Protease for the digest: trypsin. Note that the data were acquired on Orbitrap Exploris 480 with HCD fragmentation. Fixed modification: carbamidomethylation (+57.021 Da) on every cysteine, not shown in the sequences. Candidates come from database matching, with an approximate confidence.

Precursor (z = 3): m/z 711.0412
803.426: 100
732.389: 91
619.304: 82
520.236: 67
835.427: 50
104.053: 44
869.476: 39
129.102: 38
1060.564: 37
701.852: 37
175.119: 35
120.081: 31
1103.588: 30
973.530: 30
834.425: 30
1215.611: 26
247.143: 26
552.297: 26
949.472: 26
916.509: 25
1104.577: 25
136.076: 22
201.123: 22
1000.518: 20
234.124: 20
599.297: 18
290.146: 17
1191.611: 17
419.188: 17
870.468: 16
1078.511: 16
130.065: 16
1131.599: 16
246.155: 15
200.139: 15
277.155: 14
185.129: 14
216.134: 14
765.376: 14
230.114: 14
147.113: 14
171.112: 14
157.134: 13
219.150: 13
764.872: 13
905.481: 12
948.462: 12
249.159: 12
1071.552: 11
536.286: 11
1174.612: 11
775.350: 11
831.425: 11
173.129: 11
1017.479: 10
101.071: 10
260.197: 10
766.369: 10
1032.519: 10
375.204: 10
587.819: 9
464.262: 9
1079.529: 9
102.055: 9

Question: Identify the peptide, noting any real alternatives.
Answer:
1. ISVSKPADAMASGLALVTEDR	confident, 99%

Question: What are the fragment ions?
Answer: y_1 at 175.119; y_2 at 290.146; y_3 at 419.188; y_4 at 520.236; y_5 at 619.304; y_6 at 732.389; y_7 at 803.426; y_8 at 916.509; y_9 at 973.530; y_10 at 1060.564; y_11 at 1131.599; b_2 at 201.123; b_9 at 869.476; b_10 at 1000.518; b_11 at 1071.552; b_13 at 1215.611; b_5-H2O 2+ at 249.159; b_13-H2O 2+ at 599.297; a_2 at 173.129; internal LA-CO at 157.134; internal GL at 171.112; internal LA at 185.129; internal SK at 216.134; imm E at 102.055; imm M at 104.053

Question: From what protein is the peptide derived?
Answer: ATP-binding component of ABC transporter (RL1745, Q1MIH0, Rhizobium johnstonii), residues 317 to 337; it is shared, with other genes numbering 2.

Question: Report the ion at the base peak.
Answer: At m/z 803.426 the ion is y_7, which denotes the last 7 residues (ALVTEDR), charge 1+.

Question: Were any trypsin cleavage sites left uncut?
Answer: None present.

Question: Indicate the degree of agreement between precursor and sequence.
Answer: The calculated m/z equals 711.0403; accordingly, the error equals +1.3 ppm.